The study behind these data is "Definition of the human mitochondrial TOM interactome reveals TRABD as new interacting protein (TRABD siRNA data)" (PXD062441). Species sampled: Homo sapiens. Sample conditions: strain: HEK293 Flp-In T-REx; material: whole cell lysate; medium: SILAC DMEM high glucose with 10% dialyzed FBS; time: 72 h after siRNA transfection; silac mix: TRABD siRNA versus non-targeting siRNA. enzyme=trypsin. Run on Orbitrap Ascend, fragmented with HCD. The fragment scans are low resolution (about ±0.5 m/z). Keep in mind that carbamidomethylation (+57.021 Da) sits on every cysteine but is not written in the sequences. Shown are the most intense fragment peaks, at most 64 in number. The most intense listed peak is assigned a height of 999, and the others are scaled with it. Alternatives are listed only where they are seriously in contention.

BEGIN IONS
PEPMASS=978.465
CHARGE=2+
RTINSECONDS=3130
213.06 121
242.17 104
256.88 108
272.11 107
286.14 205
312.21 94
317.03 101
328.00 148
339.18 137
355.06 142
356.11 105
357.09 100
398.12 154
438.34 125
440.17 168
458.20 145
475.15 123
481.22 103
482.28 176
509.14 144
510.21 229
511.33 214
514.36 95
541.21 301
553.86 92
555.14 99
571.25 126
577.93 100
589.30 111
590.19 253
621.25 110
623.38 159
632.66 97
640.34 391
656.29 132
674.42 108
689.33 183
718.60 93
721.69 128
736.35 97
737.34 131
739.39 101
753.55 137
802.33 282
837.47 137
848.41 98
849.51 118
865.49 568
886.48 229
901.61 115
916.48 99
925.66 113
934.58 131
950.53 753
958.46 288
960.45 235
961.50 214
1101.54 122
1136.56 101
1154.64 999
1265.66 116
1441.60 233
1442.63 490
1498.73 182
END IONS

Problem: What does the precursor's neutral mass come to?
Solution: Neutral mass = 2 × (m/z − 1.00728) = 1954.915 Da.

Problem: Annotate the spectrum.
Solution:
y3 +CCK[Label:13C(6)15N(2)]: 475.15
y4 +D: 590.19
y5 +V: 689.33
y8 +GVL: 958.46
y10 +PV: 1154.64
y10++: 577.93
y13 +DTQ: 1498.73
b4: 458.20
b6 +DT: 674.42
y11-NH3: 1265.66
b3-H2O: 312.21
b4-H2O: 440.17
b6-H2O: 656.29
y6 or b7: 802.33
b11-H2O or y10-H2O: 1136.56

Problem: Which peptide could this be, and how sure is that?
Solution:
1) ESLQDTQPVGVLVDCCK[Label:13C(6)15N(2)]: 0.99

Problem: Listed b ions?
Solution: b4 and b6.